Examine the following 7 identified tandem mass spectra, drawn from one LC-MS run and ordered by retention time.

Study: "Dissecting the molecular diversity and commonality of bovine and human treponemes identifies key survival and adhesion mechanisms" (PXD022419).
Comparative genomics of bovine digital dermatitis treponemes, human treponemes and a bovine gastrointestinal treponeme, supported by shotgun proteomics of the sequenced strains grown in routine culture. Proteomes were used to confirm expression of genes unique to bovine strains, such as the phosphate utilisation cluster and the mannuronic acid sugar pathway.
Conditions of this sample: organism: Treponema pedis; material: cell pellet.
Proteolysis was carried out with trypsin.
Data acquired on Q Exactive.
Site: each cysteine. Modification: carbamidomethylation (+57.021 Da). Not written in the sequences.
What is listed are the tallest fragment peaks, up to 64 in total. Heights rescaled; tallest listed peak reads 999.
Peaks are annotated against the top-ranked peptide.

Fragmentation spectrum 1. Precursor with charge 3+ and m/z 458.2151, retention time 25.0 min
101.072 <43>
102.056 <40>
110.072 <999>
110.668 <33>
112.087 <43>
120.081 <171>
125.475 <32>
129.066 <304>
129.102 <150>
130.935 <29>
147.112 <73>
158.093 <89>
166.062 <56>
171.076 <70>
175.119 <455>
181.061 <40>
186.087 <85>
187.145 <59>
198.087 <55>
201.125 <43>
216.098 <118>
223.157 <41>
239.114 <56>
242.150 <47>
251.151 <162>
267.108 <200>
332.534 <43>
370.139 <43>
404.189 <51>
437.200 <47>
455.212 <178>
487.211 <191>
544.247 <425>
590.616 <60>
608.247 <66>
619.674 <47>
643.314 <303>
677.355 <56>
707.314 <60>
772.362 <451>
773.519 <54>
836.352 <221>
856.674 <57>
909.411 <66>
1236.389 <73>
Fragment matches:
175.119  y1 +R
404.189  y3 +ND
608.247  y5 +GM(+15.99)
707.314  y6 +V
836.352  y7 +E
487.211  y8++ +H
216.098  b2 +TN
158.093  y1-NH3
267.108  y4-H2O++
544.247  y5-CH4SO
643.314  y6-CH4SO
772.362  y7-CH4SO
455.212  y8-CH4SO++
198.087  b2-H2O
186.087  internal-NA
223.157  internal-LH-CO
251.151  internal-LH
102.056  Imm-E
110.072  Imm-H
112.087  Imm-R-NH3
Proposed peptides:
* TNALHEVGM(+15.99)NDR (confidence 99%)
Mods: oxidation on M9
Calculated mass: 1371.6201 Da
Mass error: +2.4 ppm
Neutral mass: 1371.623 Da

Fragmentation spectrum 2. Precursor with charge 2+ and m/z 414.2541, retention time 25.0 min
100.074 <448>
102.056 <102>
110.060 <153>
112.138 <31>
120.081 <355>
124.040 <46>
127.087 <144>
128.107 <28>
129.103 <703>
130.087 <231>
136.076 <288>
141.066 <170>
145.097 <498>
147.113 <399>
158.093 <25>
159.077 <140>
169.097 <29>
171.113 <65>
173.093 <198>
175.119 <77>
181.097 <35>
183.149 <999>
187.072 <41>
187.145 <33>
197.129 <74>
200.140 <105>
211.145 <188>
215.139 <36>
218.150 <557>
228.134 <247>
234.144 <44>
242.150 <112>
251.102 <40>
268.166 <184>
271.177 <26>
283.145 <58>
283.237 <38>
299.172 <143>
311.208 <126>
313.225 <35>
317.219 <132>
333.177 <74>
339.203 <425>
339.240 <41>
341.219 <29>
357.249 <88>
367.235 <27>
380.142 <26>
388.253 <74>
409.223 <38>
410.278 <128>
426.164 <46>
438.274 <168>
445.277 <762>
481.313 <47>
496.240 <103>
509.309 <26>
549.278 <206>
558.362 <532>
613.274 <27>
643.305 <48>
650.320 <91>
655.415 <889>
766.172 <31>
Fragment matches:
147.113  y1 +K
218.150  y2 +A
317.219  y3 +V
388.253  y4 +A
445.277  y5 +G
558.362  y6 +I
655.415  y7 +P
173.093  b2 +AT
129.103  y1-H2O
130.087  y1-NH3
200.140  y2-H2O
145.097  a2
242.150  a3
228.134  internal-GAV
268.166  internal-PIG
299.172  internal-GAVA
339.203  internal-PIGA
341.219  internal-IGAV
438.274  internal-PIGAV
509.309  internal-PIGAVA
Proposed peptides:
* ATPIGAVAK (confidence 99%)
Mods: none
Calculated mass: 826.4913 Da
Mass error: +2.9 ppm
Neutral mass: 826.494 Da

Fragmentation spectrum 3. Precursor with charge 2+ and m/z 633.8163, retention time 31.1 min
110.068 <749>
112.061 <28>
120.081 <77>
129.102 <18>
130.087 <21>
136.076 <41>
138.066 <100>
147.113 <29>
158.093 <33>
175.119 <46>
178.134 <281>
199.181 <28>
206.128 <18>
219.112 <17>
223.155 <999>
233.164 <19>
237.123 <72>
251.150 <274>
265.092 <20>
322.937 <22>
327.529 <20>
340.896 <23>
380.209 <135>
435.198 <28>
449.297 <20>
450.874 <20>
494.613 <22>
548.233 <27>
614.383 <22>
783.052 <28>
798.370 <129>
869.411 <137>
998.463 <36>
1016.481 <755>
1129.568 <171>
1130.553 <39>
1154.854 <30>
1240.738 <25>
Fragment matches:
175.119  y1 +R
798.370  y8
869.411  y9 +A
1016.481  y10 +F
1129.568  y11 +I
251.150  b2 +HI
158.093  y1-NH3
435.198  y4-NH3
998.463  y10-H2O
380.209  b3-H2O
223.155  a2
219.112  internal-FA
120.081  Imm-F
136.076  Imm-Y
Proposed peptides:
* HIFASTGTYGGR (confidence 90%)
Mods: none
Calculated mass: 1265.6153 Da
Mass error: +2.2 ppm
Neutral mass: 1265.618 Da

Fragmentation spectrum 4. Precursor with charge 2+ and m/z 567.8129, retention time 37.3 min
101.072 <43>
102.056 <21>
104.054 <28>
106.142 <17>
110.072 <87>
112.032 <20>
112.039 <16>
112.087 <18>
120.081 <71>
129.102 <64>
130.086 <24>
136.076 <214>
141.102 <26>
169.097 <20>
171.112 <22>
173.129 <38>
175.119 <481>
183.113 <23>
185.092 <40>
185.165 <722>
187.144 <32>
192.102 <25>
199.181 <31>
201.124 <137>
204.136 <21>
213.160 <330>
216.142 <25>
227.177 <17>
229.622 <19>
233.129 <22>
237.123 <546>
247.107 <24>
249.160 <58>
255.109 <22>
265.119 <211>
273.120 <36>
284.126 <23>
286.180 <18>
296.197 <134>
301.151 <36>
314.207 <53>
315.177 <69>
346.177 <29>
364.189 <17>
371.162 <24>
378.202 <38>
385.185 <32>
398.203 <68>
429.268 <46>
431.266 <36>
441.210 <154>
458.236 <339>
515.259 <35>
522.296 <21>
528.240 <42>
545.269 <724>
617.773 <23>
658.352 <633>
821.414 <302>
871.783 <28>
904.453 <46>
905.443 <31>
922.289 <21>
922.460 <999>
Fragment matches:
175.119  y1 +R
458.236  y4 +PAD
545.269  y5 +S
658.352  y6 +L
821.414  y7 +Y
922.460  y8 +T
213.160  b2 +LV
314.207  b3 +T
273.120  y2-NH3
441.210  y4-NH3
528.240  y5-NH3
904.453  y8-H2O
905.443  y8-NH3
296.197  b3-H2O
185.165  a2
141.102  internal-PA-CO
169.097  internal-PA
173.129  internal-VT-CO
183.113  internal-VT-H2O
185.092  internal-SP
201.124  internal-VT
237.123  internal-TY-CO
247.107  internal-TY-H2O
265.119  internal-TY
284.126  internal-PAD
346.177  internal-VTY-H2O
364.189  internal-VTY
378.202  internal-TYL
112.087  Imm-R-NH3
136.076  Imm-Y
Proposed peptides:
* LVTYLSPADR (confidence 99%)
Mods: none
Calculated mass: 1133.6081 Da
Mass error: +2.8 ppm
Neutral mass: 1133.611 Da

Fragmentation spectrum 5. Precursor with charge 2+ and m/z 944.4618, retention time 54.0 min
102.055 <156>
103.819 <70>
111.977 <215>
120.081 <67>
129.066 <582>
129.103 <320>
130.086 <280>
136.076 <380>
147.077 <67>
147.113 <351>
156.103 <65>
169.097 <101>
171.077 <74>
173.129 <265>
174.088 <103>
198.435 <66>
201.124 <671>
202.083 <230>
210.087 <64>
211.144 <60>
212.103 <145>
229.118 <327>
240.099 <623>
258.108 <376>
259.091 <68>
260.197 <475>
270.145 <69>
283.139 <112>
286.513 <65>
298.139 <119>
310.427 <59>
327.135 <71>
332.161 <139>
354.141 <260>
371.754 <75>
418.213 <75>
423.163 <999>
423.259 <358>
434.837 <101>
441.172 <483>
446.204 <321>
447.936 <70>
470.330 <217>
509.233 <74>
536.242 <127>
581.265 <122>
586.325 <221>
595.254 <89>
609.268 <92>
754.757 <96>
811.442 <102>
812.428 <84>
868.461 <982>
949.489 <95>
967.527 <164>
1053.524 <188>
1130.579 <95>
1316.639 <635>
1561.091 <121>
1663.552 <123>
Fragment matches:
147.113  y1 +K
260.197  y2 +L
423.259  y3 +Y
586.325  y4 +Y
811.442  y7 +GPA
868.461  y8 +G
967.527  y9 +V
1130.579  y10 +Y
1316.639  y12 +GE
258.108  b2 +EQ
129.103  y1-H2O
130.086  y1-NH3
240.099  b2-H2O
354.141  b3-H2O
441.172  b4-H2O
102.055  a1
169.097  internal-PA
173.129  internal-SL-CO
174.088  internal-NS-CO
201.124  internal-SL
202.083  internal-NS
212.103  internal-GGP
283.139  internal-GGPA
327.135  internal-YY
332.161  internal-PAY
136.076  Imm-Y
Proposed peptides:
* EQNSLGEYVGGPAYYLK (confidence 99%)
Mods: none
Calculated mass: 1886.9050 Da
Mass error: +2.1 ppm
Neutral mass: 1886.909 Da

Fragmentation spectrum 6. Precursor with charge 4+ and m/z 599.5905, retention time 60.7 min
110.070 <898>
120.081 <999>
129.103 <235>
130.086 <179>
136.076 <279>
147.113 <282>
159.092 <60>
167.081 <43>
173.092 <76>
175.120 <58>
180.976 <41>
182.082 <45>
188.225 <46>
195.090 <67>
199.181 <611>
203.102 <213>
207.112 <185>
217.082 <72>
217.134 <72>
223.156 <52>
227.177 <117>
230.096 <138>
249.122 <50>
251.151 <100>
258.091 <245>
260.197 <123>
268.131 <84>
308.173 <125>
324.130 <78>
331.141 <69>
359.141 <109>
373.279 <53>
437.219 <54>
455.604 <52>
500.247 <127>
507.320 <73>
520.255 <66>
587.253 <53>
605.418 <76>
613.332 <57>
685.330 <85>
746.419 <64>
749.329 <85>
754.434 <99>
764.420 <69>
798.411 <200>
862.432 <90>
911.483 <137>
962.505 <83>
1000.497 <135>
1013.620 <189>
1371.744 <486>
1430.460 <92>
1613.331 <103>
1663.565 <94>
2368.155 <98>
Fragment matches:
147.113  y1 +K
260.197  y2 +L
373.279  y3 +L
1013.620  y9
507.320  y9++
1371.744  y12 +PCT
227.177  b2 +LL
764.420  b7
911.483  b8 +F
129.103  y1-H2O
130.086  y1-NH3
746.419  b7-H2O
199.181  a2
223.156  internal-IH-CO
230.096  internal-PC-CO
249.122  internal-TF
251.151  internal-IH
258.091  internal-PC
324.130  internal-GHE
110.070  Imm-H
120.081  Imm-F
Proposed peptides:
* LLLGHETFIPCTPHGVIHLLK (confidence 90%)
Mods: only the fixed ones
Calculated mass: 2394.3246 Da
Mass error: +3.5 ppm
Neutral mass: 2394.333 Da

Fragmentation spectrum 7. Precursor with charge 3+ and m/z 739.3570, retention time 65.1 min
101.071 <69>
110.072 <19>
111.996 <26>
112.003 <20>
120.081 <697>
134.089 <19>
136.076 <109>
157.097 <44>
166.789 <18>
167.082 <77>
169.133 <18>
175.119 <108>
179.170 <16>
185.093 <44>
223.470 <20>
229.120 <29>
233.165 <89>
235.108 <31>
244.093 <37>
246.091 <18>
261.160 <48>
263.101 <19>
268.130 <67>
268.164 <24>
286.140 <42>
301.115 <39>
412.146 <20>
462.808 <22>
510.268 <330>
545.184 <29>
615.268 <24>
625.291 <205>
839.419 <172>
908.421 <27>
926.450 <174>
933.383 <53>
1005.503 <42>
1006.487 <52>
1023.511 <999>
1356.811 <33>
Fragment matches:
175.119  y1 +R
510.268  y4 +AYT
625.291  y5 +D
839.419  y7 +TI
926.450  y8 +S
1023.511  y9 +P
261.160  b2 +FL
933.383  b9
1005.503  y9-H2O
1006.487  y9-NH3
615.268  b5-H2O
233.165  a2
157.097  internal-PS-CO
167.082  internal-PS-H2O
185.093  internal-PS
229.120  internal-ID
235.108  internal-AY
244.093  internal-QD
263.101  internal-DF
268.130  internal-PST-H2O
286.140  internal-PST
301.115  internal-GGAD
101.071  Imm-Q
120.081  Imm-F
136.076  Imm-Y
Proposed peptides:
* FLQDEGGADFLPSTIDAYTR (confidence 90%)
Mods: none
Calculated mass: 2215.0433 Da
Mass error: +2.6 ppm
Neutral mass: 2215.049 Da